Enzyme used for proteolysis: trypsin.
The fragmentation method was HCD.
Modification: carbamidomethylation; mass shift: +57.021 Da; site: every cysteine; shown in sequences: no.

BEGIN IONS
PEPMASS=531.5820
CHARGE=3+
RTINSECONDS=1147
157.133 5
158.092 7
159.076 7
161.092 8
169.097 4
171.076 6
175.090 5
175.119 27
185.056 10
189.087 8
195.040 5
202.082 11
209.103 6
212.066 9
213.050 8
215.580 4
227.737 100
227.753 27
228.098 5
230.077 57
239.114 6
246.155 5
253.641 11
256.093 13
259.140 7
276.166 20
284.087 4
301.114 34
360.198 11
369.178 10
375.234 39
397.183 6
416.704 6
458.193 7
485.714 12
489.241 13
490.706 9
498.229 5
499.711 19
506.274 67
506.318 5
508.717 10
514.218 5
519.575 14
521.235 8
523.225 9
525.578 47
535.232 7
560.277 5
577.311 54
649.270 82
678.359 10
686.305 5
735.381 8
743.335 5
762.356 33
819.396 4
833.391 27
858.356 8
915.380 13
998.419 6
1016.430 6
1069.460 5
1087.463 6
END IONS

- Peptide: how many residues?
  Peptide length = 16 residues.

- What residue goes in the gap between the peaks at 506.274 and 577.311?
  Taking the difference yields 71.037, in agreement with alanine (A), residue mass 71.037.

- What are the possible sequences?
  TSAHTSTGDGTAMVTR, high, 99%

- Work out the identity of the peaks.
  [(175.119, "y1"), (276.166, "y2"), (375.234, "y3"), (506.274, "y4"), (253.641, "y4^2"), (577.311, "y5"), (678.359, "y6"), (735.381, "y7"), (189.087, "b2"), (397.183, "b4"), (498.229, "b5"), (686.305, "b7"), (743.335, "b8"), (858.356, "b9"), (915.380, "b10"), (458.193, "b10^2"), (1016.430, "b11"), (508.717, "b11^2"), (1087.463, "b12"), (158.092, "y1-17"), (259.140, "y2-17"), (416.704, "y8-18^2"), (171.076, "b2-18"), (998.419, "b11-18"), (499.711, "b11-18^2"), (1069.460, "b12-18"), (535.232, "b12-18^2"), (161.092, "a2"), (525.578, "precursor-18^3"), (159.076, "internal SA"), (209.103, "internal AH"), (230.077, "internal GDG"), (239.114, "internal HT")]

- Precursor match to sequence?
  We calculate m/z 531.5826, so the error is -1.2 ppm.

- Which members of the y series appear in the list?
  y1, y2, y3, y4, y5, y6 and y7.